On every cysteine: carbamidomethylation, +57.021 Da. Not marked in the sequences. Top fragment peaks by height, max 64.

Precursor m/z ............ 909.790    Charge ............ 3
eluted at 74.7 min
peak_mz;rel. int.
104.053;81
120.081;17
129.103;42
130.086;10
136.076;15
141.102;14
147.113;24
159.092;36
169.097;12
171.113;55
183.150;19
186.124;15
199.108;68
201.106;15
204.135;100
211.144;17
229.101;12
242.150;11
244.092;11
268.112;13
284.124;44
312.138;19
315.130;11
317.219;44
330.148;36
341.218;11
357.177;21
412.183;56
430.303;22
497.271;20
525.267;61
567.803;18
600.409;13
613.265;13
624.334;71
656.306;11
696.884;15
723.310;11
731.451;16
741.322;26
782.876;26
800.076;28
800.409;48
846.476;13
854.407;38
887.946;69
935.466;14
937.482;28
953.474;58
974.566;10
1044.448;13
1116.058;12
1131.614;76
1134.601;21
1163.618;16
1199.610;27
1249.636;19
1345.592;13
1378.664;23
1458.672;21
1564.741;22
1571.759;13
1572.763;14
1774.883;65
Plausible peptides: {"TPMPADQIVPIWEDCKDMGLLLGK": "99%"}
Modifications: only the fixed ones
Molecular formula: C121H195N29O36S3
Bonds covered: 18 of 23
Protein: Alanine--glyoxylate aminotransferase 2, mitochondrial (LOC116306337, A0A6P8J3S5)
Precursor neutral mass: 2726.348 Da
Peak labels:
mz,ion
104.053,imm(M)
129.103,y1-18
130.086,y1-17
141.102,internal PA-28
147.113,y1
159.092,imm(W)
169.097,internal PA
171.113,a2
183.150,internal PI-28
186.124,y2-18
199.108,b2
201.106,internal PM-28
204.135,y2
211.144,internal PI
229.101,internal PM
242.150,internal QI
244.092,internal DQ
284.124,internal PAD
312.138,b3-18
315.130,internal ADQ
317.219,y3
330.148,b3
341.218,internal QIV
357.177,internal DQI
412.183,internal PADQ
430.303,y4
525.267,internal PADQI
567.803,y10(2+)
600.409,y6
613.265,b6
624.334,internal PADQIV
723.310,b7-18
731.451,y7
741.322,b7
782.876,y13(2+)
800.076,y21(3+)
800.409,y21(3+) 13C
846.476,y8
854.407,b8
887.946,y15(2+)
935.466,b9-18
937.482,y16(2+)
953.474,b9
974.566,y9
1134.601,y10
1163.618,b11
1199.610,y21(2+)
1249.636,y11
1378.664,y12
1564.741,y13
1774.883,y15

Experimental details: Sample origin: Actinia fragacea. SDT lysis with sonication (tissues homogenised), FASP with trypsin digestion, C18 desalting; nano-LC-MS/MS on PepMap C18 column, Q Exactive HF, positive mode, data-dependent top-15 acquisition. Sample details: extract: SDT buffer protein extract, trypsin digest. Proteolysis was carried out with trypsin. Tandem mass spectra were obtained on Q Exactive HF by means of HCD fragmentation.